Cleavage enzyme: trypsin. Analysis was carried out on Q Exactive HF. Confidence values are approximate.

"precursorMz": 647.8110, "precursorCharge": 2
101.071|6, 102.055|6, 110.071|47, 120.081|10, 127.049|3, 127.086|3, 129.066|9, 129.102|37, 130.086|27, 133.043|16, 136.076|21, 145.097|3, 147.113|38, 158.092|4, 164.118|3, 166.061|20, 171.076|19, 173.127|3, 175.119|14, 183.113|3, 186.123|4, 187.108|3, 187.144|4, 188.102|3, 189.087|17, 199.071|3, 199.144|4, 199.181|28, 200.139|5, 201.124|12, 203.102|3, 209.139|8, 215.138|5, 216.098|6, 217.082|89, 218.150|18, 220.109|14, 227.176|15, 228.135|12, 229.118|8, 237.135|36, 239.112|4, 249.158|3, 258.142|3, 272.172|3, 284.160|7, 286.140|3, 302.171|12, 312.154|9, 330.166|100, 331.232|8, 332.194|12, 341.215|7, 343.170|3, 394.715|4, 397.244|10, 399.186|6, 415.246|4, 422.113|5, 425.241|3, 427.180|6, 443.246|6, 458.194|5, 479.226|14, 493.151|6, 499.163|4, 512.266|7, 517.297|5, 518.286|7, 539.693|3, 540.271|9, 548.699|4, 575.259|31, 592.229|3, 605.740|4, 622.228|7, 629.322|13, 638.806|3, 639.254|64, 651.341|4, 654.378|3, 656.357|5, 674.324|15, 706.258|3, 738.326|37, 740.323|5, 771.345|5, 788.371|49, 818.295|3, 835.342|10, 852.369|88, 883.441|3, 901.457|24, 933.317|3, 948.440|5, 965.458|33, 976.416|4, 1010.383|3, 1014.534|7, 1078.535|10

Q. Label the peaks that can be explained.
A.
330.166 → b3
217.082 → b2
852.369 → y7
639.254 → y5
788.371 → y7-CH4SO
147.113 → y1
129.102 → y1-H2O
738.326 → y6
965.458 → y8
575.259 → y5-CH4SO
199.181 → internal LL-CO
130.086 → y1-NH3
901.457 → y8-CH4SO
218.150 → y2
189.087 → a2
133.043 → imm C(cam)
227.176 → internal LL
674.324 → y6-CH4SO
479.226 → y4
201.124 → y2-NH3
228.135 → internal LN
332.194 → y3
302.171 → a3
835.342 → y7-NH3
1078.535 → y9
540.271 → b5-NH3
312.154 → b3-H2O
229.118 → internal DL
1014.534 → y9-CH4SO
341.215 → internal LLN
622.228 → y5-NH3
443.246 → b4
493.151 → internal C(+57.02)M(+15.99)NA
656.357 → b6
200.139 → y2-H2O
422.113 → internal C(+57.02)M(+15.99)N
948.440 → y8-NH3
199.071 → b2-H2O
425.241 → b4-H2O
638.806 → prec-H2O++

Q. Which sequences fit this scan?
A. TDLLNVC(+57.02)M(+15.99)NAK (confidence 99%)

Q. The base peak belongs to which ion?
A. m/z 330.166 is b3: the first 3 residues (TDL), charge 1+.

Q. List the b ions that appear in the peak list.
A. b2, b3, b4 and b6.

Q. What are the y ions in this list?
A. y1, y2, y3, y4, y5, y6, y7, y8 and y9.